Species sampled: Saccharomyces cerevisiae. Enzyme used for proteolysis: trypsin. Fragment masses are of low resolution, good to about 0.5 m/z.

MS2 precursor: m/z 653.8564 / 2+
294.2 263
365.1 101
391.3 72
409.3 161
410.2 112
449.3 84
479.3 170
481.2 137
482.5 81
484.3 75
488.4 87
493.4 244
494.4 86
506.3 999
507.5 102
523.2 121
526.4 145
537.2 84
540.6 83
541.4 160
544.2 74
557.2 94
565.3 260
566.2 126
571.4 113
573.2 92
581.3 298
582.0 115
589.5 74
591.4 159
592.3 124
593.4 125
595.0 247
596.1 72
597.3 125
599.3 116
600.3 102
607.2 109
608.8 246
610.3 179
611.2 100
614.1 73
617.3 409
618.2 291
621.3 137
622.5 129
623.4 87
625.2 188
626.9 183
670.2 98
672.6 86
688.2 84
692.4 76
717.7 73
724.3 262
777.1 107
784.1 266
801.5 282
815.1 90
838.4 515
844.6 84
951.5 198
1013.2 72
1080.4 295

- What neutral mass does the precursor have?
  The value is 1305.698 Da, the product of (m/z − 1.00728) and 2.

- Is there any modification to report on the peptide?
  Negative.

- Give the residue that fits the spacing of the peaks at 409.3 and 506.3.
  Gap 97.0: proline (P), residue mass 97.1.

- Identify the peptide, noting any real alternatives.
  1) LLEINAFPDFK (99%)

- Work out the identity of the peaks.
  294.2 = y2, 391.3 = y3-H2O, 409.3 = y3, 506.3 = y4, 565.3 = b5-H2O, 566.2 = b5-H2O+i, 724.3 = y6, 801.5 = b7, 838.4 = y7, 951.5 = y8, 1080.4 = y9

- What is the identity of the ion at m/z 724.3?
  The ion observed at m/z 724.3 is y6. It represents the last 6 residues (AFPDFK), charge 1+.